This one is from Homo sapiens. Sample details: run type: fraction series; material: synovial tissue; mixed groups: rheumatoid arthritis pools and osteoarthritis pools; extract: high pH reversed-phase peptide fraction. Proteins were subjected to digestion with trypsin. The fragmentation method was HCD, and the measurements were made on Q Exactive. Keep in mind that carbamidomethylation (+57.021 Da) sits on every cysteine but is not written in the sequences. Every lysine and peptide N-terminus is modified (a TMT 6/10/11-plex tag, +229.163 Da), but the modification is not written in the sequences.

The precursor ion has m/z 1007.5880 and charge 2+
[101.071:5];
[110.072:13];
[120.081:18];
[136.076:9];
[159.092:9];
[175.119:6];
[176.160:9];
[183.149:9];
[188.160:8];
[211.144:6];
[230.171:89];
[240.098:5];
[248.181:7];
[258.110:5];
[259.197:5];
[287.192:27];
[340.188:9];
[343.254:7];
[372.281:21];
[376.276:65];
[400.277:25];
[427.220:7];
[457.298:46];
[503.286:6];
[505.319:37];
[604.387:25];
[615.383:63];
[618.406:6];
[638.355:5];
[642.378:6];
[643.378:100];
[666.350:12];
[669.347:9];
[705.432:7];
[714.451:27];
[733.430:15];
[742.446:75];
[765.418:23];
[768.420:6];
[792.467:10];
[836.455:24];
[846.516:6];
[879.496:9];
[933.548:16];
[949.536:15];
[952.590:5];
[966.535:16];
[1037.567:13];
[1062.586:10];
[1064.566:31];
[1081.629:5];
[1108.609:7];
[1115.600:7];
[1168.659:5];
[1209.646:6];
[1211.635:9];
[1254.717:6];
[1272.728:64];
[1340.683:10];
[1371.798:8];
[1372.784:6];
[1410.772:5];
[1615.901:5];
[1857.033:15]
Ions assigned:
| m/z | ion |
|---|---|
| 159.092 | immonium W |
| 183.149 | PI-CO internal |
| 211.144 | PI internal |
| 230.171 | intact tag |
| 259.197 | a1 |
| 287.192 | b1 |
| 340.188 | PIE internal |
| 372.281 | a2 |
| 376.276 | y1 |
| 400.277 | b2 |
| 427.220 | PIES internal |
| 457.298 | b3 |
| 505.319 | y2 |
| 604.387 | y3 |
| 615.383 | a4 |
| 643.378 | b4 |
| 669.347 | PIESLE internal |
| 714.451 | a5 |
| 733.430 | y4 |
| 742.446 | b5 |
| 846.516 | y5 |
| 933.548 | y6 |
| 952.590 | b7 |
| 1062.586 | y7 |
| 1081.629 | b8 |
| 1168.659 | b9 |
| 1254.717 | y9-H2O |
| 1272.728 | y9 |
| 1371.798 | y10 |
Sequence: GIGWVPIESLEVEK - 0.99
Modified residues: only the fixed ones
Chemical formula: C88[13C]8H154N18[15N]2O26
Theoretical neutral mass: 2013.1552 Da
Precursor mass error: +3.1 ppm
Matched intensity: 69%
Cleavages seen: 12 of 13
Protein's organism: Homo sapiens
Measured neutral mass: 2013.161 Da